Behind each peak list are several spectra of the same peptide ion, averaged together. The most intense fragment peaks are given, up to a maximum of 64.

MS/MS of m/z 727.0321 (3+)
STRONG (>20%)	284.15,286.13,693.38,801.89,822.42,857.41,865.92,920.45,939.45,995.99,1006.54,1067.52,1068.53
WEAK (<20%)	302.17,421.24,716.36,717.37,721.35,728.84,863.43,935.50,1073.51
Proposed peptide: STLFQGTDHWALESFAAVAK
Match probability: 0.90
PTMs: none
Formula: C100H147N25O30
Backbone bonds with an ion: 8 of 19
Residues the ladder does not order: S1-T2, G6-W10, S14-K20
Peak labels: b3-H2O at 284.15 | b3 at 302.17 | y7 at 693.38 | y15++ at 801.89 | y8 at 822.42 | y16-NH3++ at 857.41 | y16++ at 865.92 | y9 at 935.50 | y17++ at 939.45 | y18++ at 995.99 | y10 at 1006.54

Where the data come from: Species sampled: Zea mays. Note that fragmentation was by CID.